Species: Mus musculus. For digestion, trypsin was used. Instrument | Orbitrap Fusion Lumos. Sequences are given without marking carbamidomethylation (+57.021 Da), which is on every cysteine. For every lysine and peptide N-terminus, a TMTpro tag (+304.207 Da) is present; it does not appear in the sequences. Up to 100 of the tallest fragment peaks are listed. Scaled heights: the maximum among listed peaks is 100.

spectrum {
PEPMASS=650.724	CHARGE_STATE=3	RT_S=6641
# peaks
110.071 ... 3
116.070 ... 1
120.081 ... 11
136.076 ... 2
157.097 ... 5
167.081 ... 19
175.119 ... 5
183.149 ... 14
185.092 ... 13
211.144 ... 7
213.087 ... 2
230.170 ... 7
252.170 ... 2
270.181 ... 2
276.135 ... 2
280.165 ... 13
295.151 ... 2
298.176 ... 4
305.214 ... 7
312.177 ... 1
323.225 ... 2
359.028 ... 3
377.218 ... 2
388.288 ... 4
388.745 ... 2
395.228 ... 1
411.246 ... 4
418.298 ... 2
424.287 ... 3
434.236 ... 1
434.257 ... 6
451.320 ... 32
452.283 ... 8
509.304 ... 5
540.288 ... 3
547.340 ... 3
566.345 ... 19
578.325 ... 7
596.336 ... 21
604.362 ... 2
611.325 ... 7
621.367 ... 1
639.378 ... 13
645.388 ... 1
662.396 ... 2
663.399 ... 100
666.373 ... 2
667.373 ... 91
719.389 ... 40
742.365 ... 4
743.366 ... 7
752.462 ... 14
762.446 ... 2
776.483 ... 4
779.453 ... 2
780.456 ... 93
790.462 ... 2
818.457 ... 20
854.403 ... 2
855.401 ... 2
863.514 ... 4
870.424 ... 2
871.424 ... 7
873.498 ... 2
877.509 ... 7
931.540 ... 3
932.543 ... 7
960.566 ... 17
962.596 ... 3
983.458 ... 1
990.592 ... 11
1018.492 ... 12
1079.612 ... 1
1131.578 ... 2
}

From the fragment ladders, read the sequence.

A neutral mass of 1949.150 Da follows from the precursor at m/z 650.724 with charge 3+.

y series (read from the C-terminus; start 19.018, water plus a proton):
y1 451.320: +432.302 = K(+304.21)
y2 566.345: +115.025 = D
y3 663.399: +97.054 = P
y4 776.483: +113.084 = L/I
y5 863.514: +87.031 = S
y6 960.566: +97.052 = P
MH+ minus the last y ion: 989.59 = an open gap

For the b series, read from the N-terminus and start from a proton (1.007):
b1 452.283: +451.276 = F with the terminal +304.21
b2 509.304: +57.021 = G
b3 596.336: +87.032 = S
b4 667.373: +71.037 = A
b5 780.456: +113.083 = L/I
b6 877.509: +97.053 = P
b7 990.592: +113.083 = L/I

The peptide FGSAIPIPSLPDK is the match, with a theoretical mass of 1949.148 Da. Note that the steps do not separate L from I.

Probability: 0.99
Annotation:
mz,ion
120.081,imm(F)
157.097,PS-CO internal
167.081,PS-H2O internal
183.149,IP-CO internal
185.092,PS internal
211.144,IP internal
213.087,PD internal
280.165,IPS-H2O internal
298.176,IPS internal
305.214,tag ion
388.745,y4 2+
395.228,PIPS internal
424.287,a1
451.320,y1
452.283,b1
509.304,b2
566.345,y2
578.325,b3-H2O
596.336,b3
639.378,a4
645.388,y3-H2O
663.399,y3
667.373,b4
752.462,a5
762.446,b5-H2O
776.483,y4
780.456,b5
863.514,y5
877.509,b6
960.566,y6
962.596,a7
990.592,b7